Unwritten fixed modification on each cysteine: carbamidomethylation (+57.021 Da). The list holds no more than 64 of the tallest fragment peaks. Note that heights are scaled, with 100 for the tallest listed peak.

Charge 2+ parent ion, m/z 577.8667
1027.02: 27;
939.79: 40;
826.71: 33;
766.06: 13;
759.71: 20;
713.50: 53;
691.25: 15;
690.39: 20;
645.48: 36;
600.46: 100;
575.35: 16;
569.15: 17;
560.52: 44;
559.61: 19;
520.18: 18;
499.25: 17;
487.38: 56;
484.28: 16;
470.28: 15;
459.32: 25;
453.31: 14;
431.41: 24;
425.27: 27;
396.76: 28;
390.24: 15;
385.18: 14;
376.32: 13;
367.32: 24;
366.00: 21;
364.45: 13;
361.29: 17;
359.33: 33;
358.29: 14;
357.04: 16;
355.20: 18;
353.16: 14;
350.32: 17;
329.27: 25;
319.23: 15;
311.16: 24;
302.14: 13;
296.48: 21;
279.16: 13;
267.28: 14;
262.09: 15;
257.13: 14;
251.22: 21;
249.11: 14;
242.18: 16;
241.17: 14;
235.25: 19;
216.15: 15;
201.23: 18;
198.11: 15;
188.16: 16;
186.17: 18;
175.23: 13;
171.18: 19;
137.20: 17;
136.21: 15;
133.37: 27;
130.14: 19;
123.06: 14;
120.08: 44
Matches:
  QSLLLILQAR (very strong, 99%)
Calculated mass: 1153.7183 Da | Matched intensity: 31% | Backbone bonds with an ion: 6 of 9 | Observed mass: 1153.719 Da
Fragment ions: y1 (175.23) | a2 (188.16) | b2-H2O (198.11) | b2 (216.15) | b3-H2O (311.16) | b3 (329.27) | b4-NH3 (425.27) | y4 (487.38) | p-H2O++ (569.15) | y5 (600.46) | y6 (713.50) | y7 (826.71) | y8 (939.79)

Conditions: Peptides were generated by digestion with trypsin. The data were collected using HCD fragmentation. Expect fragment mass errors of up to 0.5 m/z.